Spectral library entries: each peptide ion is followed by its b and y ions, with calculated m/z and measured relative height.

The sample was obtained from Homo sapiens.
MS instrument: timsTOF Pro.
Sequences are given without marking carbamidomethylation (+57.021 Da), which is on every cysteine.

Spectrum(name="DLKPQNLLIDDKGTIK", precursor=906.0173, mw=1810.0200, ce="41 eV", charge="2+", peak_list=[(357.213, 98, "b3"), (418.266, 69, "y4"), (546.361, 80, "y5"), (582.325, 81, "b5"), (661.388, 42, "y6"), (776.415, 46, "y7"), (809.452, 37, "b7"), (889.499, 17, "y8"), (922.536, 86, "b8"), (1002.583, 100, "y9"), (1035.620, 19, "b9"), (1115.667, 93, "y10"), (1265.674, 17, "b11")])

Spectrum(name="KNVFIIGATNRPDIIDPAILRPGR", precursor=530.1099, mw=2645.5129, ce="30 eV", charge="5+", peak_list=[(243.145, 10, "b2"), (299.693, 15, "y5++"), (329.193, 20, "y3"), (342.214, 7, "b3"), (356.235, 18, "y6++"), (391.753, 12, "y7++"), (440.280, 100, "y8++"), (485.294, 19, "y4"), (489.282, 20, "b4"), (497.793, 17, "y9++"), (529.803, 6, "b10++"), (554.335, 16, "y10++"), (598.378, 9, "y5"), (602.366, 40, "b5"), (610.877, 8, "y11++"), (711.462, 14, "y6"), (716.917, 10, "y13++"), (772.472, 14, "b7"), (782.500, 5, "y7"), (879.552, 14, "y8"), (884.491, 8, "b16++"), (994.579, 3, "y9"), (1079.626, 3, "y20++"), (1107.663, 8, "y10")])

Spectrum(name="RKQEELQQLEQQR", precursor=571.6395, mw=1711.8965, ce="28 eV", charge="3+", peak_list=[(280.643, 49, "y4++"), (303.178, 39, "y2"), (336.177, 35, "b5++"), (337.185, 33, "y5++"), (392.719, 49, "b6++"), (413.262, 25, "b3"), (431.236, 48, "y3"), (456.749, 29, "b7++"), (465.244, 17, "y7++"), (520.778, 43, "b8++"), (521.786, 25, "y8++"), (542.305, 20, "b4"), (560.279, 100, "y4"), (577.320, 20, "b9++"), (586.307, 25, "y9++"), (671.347, 86, "b5"), (673.363, 77, "y5"), (784.431, 41, "b6"), (801.421, 79, "y6"), (912.490, 10, "b7"), (929.480, 19, "y7"), (1040.548, 5, "b8"), (1042.564, 5, "y8")])